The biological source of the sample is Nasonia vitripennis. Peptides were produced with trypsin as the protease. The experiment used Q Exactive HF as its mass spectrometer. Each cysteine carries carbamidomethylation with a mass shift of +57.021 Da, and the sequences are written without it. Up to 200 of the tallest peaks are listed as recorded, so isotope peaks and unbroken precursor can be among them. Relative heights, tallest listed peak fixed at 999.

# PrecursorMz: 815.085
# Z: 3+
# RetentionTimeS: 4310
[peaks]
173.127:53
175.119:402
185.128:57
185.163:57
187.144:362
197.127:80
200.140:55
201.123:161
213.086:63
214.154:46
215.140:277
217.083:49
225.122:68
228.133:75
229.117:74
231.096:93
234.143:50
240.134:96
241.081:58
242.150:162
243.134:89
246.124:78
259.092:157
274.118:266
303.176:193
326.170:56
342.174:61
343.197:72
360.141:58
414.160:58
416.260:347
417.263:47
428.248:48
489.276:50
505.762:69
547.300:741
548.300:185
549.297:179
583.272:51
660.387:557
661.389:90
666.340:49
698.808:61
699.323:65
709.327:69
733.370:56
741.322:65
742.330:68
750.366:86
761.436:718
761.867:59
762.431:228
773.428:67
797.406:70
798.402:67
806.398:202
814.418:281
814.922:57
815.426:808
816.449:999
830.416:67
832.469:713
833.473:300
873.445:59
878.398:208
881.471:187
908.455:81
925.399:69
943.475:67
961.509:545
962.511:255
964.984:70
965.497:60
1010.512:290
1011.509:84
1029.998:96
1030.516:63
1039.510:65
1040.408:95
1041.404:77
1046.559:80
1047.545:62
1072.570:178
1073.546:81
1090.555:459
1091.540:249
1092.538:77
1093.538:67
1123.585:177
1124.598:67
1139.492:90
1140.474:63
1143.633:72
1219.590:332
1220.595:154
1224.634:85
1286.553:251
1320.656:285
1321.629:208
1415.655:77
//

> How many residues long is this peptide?
A total of 22 residues.

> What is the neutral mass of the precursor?
2442.233 Da, found by subtracting 1.00728 from the m/z and multiplying the difference by 3.

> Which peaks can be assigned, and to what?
[(547.300, "y4"), (761.436, "y6"), (832.469, "y7"), (660.387, "y5"), (961.509, "y8"), (1090.555, "y9"), (175.119, "y1"), (416.260, "y3"), (1219.590, "y10"), (833.473, "y7 13C"), (1010.512, "b10"), (1320.656, "y11"), (215.140, "a2"), (962.511, "y8 13C"), (806.398, "b15 2+"), (303.176, "y2"), (881.471, "b9"), (548.300, "y4 13C"), (1123.585, "b11"), (242.150, "LQ internal"), (259.092, "EE internal"), (1220.595, "y10 13C"), (231.096, "TE internal"), (661.389, "y5 13C"), (243.134, "b2"), (1224.634, "b12"), (1011.509, "b10 13C"), (505.762, "b10 2+"), (225.122, "b2-H2O"), (1124.598, "b11 13C"), (213.086, "TE-H2O internal"), (360.141, "TEE internal"), (241.081, "EE-H2O internal"), (583.272, "PPTSAE internal"), (428.248, "b4"), (417.263, "y3 13C"), (214.154, "LQ-CO internal")]

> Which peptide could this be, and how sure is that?
LEKGPPTSAELTEEEATLMLQR - 0.99

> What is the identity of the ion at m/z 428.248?
What appears at m/z 428.248 is b4, namely the first 4 residues (LEKG), charge 1+.

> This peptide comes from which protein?
pyruvate dehydrogenase (acetyl-transferring) (A0A7M7QCU8), residues 42 to 63; the same sequence is also encoded elsewhere (other genes: 1).

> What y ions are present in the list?
y1, y2, y3, y4, y5, y6, y7, y8, y9, y10 and y11.